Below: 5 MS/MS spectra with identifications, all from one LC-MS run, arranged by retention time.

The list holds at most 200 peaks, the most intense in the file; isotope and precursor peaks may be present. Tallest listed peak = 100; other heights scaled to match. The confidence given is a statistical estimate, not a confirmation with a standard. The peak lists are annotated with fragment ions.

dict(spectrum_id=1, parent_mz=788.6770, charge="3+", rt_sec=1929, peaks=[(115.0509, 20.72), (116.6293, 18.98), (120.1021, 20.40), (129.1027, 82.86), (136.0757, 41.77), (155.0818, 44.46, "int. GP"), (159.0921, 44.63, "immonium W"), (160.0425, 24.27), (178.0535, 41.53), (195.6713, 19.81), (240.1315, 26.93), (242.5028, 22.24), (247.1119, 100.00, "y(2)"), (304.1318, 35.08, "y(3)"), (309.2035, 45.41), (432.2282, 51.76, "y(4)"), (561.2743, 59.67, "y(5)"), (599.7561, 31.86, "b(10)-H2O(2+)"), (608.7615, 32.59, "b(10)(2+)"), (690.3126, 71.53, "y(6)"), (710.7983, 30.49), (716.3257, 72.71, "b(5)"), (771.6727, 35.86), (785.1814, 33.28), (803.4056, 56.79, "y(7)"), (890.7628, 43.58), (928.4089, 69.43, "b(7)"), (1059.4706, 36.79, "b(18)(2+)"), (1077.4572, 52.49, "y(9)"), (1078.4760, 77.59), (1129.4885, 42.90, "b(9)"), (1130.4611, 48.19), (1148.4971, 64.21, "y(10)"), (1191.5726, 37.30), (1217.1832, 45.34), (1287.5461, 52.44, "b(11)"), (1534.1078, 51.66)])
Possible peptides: {"WVRC[Carbamidomethyl]NPDSNSANC[Carbamidomethyl]LEEKGPM": "99%"}

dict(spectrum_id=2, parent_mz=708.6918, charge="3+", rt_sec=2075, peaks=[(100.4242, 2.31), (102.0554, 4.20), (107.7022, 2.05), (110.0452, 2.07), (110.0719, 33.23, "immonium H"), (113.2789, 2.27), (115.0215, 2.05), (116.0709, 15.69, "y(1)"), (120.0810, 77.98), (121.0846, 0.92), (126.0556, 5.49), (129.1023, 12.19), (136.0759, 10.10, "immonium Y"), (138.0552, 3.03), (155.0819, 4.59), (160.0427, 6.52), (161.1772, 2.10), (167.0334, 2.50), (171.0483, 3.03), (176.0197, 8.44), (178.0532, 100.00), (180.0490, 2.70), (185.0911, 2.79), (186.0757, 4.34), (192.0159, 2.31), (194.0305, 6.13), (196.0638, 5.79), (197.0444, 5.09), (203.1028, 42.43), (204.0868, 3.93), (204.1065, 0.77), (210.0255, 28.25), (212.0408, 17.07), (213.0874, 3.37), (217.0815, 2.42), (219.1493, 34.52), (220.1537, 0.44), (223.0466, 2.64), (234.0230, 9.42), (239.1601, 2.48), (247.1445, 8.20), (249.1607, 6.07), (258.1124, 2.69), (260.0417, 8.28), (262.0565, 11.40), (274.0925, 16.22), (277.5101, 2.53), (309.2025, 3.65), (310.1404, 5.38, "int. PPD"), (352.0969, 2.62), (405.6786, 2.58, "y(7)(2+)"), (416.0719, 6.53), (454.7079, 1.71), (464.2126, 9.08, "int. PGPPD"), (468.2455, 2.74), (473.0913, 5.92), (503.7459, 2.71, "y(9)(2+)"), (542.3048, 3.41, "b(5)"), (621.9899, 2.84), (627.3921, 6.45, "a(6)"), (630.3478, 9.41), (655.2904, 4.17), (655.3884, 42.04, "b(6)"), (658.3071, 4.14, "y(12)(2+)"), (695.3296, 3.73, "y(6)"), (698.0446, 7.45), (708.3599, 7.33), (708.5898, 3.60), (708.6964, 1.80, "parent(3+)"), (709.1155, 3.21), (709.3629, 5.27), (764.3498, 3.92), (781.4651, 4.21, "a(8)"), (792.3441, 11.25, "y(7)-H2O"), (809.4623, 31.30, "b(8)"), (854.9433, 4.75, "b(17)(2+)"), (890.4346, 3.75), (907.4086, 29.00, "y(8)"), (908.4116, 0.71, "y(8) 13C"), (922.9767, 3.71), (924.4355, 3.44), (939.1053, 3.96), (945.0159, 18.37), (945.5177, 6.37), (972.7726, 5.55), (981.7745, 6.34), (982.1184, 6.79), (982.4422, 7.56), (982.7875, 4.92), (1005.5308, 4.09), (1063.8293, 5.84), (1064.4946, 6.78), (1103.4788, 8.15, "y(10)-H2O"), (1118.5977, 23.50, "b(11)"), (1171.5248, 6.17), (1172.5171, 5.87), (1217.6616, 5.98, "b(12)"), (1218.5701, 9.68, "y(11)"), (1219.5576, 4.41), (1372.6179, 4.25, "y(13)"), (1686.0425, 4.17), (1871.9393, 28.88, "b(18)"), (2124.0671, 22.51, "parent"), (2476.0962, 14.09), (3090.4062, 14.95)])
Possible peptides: {"SRQLGLPGPPDVPDHAAYHP": "99%"}

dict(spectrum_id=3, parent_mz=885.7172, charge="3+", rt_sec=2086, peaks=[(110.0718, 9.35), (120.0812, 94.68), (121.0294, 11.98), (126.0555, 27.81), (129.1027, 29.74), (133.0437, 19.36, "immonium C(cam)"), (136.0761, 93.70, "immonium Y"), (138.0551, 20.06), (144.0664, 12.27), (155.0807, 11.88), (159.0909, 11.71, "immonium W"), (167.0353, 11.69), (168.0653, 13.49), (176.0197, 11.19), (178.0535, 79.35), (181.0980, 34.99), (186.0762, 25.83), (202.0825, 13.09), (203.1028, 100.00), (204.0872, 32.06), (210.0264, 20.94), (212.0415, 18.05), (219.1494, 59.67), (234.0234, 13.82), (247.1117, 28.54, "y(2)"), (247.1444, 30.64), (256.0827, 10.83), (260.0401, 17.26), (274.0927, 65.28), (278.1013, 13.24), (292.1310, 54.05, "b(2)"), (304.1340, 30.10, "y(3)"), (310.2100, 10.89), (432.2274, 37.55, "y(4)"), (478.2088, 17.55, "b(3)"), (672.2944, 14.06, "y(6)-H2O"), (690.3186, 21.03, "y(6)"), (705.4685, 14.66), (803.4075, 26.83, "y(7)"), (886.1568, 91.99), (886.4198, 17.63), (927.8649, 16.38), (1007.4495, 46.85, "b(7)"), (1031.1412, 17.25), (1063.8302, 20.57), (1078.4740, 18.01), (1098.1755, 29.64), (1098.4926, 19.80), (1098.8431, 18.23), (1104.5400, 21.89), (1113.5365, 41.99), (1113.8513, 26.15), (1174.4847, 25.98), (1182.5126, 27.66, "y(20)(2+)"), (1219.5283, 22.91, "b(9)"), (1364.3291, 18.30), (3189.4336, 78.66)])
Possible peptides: {"YQWVRC[Carbamidomethyl]NPDSNSANC[Carbamidomethyl]LEEKGPM": "90%"}

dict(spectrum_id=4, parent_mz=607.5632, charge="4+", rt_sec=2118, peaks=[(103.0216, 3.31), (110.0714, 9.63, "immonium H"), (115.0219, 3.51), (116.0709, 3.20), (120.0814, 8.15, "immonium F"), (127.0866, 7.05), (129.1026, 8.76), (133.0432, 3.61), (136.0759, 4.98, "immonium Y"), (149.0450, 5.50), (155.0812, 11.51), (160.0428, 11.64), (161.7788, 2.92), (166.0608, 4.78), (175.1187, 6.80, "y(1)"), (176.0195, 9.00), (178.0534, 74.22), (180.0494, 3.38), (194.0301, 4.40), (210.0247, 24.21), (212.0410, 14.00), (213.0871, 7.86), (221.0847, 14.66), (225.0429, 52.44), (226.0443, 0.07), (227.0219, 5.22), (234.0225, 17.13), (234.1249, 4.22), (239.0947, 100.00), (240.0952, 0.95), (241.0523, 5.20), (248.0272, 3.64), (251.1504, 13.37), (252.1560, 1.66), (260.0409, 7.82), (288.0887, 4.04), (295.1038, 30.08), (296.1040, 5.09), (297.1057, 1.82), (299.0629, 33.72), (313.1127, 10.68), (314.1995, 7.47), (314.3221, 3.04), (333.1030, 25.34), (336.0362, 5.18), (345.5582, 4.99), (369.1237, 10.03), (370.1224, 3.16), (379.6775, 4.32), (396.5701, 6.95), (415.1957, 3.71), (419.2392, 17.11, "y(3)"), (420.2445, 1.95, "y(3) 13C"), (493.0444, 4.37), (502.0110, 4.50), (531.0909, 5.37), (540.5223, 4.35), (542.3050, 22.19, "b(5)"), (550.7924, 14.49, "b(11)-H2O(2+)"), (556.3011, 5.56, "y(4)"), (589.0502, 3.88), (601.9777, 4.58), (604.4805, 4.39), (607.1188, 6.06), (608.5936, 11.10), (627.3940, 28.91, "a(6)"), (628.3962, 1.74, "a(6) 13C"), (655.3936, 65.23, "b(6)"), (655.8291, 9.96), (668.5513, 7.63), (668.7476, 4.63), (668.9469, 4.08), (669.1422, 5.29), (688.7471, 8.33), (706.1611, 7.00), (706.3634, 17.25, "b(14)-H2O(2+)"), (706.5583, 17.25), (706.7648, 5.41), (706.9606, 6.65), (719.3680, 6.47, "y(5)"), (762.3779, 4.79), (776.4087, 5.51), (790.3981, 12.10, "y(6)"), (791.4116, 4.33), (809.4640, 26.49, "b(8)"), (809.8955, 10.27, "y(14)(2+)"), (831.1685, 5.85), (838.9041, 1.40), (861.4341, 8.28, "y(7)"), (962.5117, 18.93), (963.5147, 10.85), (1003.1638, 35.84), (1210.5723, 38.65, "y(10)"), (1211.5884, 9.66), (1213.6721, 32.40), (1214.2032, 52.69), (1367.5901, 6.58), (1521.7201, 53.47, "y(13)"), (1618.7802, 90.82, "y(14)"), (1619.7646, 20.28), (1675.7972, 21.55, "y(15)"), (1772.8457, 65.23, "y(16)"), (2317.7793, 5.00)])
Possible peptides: {"SRQLGLPGPPDVPDHAAYHPFR": "99%"}

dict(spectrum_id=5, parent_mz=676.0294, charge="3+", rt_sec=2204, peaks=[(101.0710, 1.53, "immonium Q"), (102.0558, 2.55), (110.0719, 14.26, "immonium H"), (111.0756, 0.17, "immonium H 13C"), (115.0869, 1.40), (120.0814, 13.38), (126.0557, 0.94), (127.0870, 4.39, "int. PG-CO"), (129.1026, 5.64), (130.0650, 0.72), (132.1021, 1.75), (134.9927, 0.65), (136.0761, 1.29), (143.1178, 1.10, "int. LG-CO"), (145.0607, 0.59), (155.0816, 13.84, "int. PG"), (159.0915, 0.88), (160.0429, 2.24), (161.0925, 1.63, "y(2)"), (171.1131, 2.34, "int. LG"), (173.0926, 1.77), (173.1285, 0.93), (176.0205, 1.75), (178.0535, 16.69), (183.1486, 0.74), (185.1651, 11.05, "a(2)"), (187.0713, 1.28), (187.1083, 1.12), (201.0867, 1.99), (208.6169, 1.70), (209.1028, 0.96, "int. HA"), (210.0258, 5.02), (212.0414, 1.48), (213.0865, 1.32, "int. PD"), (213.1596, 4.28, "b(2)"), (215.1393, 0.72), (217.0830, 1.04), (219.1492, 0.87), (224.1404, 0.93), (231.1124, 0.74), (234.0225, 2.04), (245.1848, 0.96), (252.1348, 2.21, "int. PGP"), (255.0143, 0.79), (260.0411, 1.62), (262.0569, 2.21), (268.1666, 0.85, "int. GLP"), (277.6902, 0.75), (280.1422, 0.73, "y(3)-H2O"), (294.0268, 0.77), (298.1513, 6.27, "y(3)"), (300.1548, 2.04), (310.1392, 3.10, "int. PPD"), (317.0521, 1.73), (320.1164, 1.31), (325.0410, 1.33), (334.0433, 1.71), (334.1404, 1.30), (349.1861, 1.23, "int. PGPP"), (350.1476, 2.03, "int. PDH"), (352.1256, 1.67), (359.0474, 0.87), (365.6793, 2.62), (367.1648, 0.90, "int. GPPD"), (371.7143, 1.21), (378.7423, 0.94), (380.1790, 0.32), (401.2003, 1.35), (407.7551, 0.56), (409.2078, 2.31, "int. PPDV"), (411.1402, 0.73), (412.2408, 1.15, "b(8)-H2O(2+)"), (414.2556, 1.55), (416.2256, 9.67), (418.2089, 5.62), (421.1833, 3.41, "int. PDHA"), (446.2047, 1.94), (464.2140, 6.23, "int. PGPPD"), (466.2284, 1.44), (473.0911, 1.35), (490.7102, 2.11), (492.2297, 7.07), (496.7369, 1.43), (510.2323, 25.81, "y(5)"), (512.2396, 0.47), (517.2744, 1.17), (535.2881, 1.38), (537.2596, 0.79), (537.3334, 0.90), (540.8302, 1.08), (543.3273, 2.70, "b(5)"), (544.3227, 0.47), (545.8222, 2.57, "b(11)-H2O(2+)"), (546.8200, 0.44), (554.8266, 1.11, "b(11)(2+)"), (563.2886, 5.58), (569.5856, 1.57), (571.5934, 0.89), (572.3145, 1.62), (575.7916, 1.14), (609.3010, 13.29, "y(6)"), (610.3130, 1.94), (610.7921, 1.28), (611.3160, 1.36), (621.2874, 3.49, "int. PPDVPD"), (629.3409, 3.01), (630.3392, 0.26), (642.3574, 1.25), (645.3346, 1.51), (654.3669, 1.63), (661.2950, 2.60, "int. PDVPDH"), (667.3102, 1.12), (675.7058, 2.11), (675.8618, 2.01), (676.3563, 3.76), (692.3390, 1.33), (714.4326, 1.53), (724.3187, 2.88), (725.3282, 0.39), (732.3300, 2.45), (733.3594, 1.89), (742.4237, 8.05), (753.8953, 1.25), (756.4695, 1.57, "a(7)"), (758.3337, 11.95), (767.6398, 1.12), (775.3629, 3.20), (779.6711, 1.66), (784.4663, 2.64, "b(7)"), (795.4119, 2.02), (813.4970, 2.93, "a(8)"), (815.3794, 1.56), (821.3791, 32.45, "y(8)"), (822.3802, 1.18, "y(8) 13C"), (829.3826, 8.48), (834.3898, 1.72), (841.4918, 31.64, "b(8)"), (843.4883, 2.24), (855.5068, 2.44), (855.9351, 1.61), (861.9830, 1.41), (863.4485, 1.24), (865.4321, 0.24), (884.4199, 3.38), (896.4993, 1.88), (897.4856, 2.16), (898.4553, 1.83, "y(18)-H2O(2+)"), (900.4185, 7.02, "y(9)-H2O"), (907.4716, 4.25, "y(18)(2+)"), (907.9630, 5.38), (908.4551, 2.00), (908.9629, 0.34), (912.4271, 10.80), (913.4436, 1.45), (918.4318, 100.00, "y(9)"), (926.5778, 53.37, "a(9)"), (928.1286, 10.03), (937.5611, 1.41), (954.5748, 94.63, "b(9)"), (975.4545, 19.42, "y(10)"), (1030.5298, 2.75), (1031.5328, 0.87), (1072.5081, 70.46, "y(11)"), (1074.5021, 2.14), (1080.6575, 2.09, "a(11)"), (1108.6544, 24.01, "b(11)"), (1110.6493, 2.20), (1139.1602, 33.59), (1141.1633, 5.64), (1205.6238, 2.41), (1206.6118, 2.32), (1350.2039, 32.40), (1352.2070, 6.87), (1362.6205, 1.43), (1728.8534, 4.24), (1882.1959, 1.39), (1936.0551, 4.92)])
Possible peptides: {"VLSSRQLGLPGPPDVPDHAA": "99%"}

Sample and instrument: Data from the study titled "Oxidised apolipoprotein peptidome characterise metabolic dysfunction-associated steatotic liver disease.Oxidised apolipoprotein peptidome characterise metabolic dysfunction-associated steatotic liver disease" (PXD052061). In terms of species, the sample is from Homo sapiens. Conditions of this sample: material: serum. Take into account that no protease digestion was applied to these peptides. Source instrument: Q Exactive.